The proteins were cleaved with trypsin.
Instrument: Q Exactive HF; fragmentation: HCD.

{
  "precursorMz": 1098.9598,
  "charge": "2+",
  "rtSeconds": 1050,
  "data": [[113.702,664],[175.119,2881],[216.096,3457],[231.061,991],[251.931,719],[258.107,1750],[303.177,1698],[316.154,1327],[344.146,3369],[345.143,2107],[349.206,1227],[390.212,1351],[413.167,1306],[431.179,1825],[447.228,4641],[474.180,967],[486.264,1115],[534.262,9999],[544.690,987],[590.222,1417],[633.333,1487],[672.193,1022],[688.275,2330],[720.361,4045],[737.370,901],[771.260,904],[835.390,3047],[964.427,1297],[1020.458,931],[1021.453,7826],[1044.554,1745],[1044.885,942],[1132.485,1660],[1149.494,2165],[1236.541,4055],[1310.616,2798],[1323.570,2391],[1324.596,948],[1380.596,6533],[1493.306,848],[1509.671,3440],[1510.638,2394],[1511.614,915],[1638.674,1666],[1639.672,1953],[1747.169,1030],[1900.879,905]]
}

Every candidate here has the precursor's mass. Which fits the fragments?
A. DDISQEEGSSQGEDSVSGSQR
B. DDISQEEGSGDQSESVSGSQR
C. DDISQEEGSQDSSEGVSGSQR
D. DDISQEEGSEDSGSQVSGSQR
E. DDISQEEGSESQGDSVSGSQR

The answer is A. Compare the matched b and y ions: 20 for A, 16 for B, 15 for C, 15 for D and 18 for E.

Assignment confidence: 99%
Fragment assignments: y1 = 175.119, internal-SQ = 216.096, b2 = 231.061, internal-QE = 258.107, y2 = 303.177, a3 = 316.154, b3 = 344.146, internal-SQE = 345.143, y3 = 390.212, b4-18 = 413.167, b4 = 431.179, y4 = 447.228, internal-SQEE = 474.180, y5 = 534.262, y6 = 633.333, b6 = 688.275, y7 = 720.361, y8 = 835.390, y9 = 964.427, y10 = 1021.453, y11-17 = 1132.485, y11 = 1149.494, y12 = 1236.541, y13 = 1323.570, y14 = 1380.596, y15 = 1509.671, y16 = 1638.674, y16 iso1 = 1639.672